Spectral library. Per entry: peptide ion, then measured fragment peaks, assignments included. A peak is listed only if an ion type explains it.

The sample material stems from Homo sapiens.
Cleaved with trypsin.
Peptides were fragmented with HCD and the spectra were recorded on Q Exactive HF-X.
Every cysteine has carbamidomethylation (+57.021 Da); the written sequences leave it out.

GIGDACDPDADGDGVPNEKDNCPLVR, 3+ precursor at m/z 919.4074
133.044 (17) [imm(C(cam))] 143.119 (65) [a2]
171.114 (28) [b2] 175.120 (23) [y1]
228.136 (19) [b3] 244.096 (13) [int(NE)]
276.066 (11) [int(CD)] 343.162 (16) [b4]
414.204 (13) [b5] 571.205 (23) [int(PDADGD)]
671.337 (92) [y11 2+] 689.260 (11) [b7]
749.384 (13) [y13 2+] 758.406 (14) [y6]
835.411 (28) [y15 2+] 873.417 (22) [y7]
928.441 (28) [y17 2+] 1001.514 (15) [y8]
1034.485 (100) [y19 2+] 1091.990 (39) [y20 2+]
1172.008 (13) [y21 2+] 1207.524 (18) [y22 2+]
1341.669 (62) [y11]
ID confidence: 99%

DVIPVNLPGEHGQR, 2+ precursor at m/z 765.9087
169.134 (26) [int(PV-CO)] 175.119 (8) [y1]
187.108 (23) [a2] 197.129 (14) [int(PV)]
215.103 (66) [b2] 311.172 (46) [int(PVN)]
328.185 (6) [b3] 390.690 (12) [y7 2+]
407.234 (5) [b4-H2O] 424.255 (17) [int(IPVN)]
497.257 (15) [y4] 504.255 (10) [y9 2+]
593.800 (5) [y11-NH3 2+] 602.317 (74) [y11 2+]
650.356 (4) [y12-NH3 2+] 658.854 (8) [y12 2+]
780.377 (100) [y7] 875.436 (10) [y8-H2O]
893.453 (16) [y8] 1007.506 (24) [y9]
1106.569 (6) [y10] 1203.632 (61) [y11]
ID confidence: 99%

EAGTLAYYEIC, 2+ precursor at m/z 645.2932
102.056 (2) [a1] 133.044 (14) [imm(C(cam))]
136.077 (16) [imm(Y)] 157.134 (7) [int(LA-CO)]
173.093 (2) [a2] 179.049 (100) [y1]
185.129 (4) [int(LA)] 197.129 (4) [int(TL-H2O)]
201.087 (2) [b2] 215.141 (3) [int(TL)]
235.110 (2) [int(AY)] 243.135 (2) [int(EI)]
265.119 (2) [int(YE-CO)] 292.133 (23) [y2]
293.112 (8) [int(YE)] 299.141 (4) [int(YY-CO)]
327.134 (3) [int(YY)] 341.146 (6) [b4-H2O]
343.200 (2) [int(AGTL)] 403.166 (2) [y3-H2O]
406.198 (3) [int(YEI)] 454.231 (5) [b5-H2O]
456.178 (6) [int(YYE)] 472.246 (2) [b5]
525.267 (8) [b6-H2O] 527.218 (2) [int(AYYE)]
543.277 (1) [b6] 688.331 (4) [b7-H2O]
706.346 (3) [b7] 747.302 (3) [y5]
851.392 (1) [b8-H2O]
ID confidence: 99%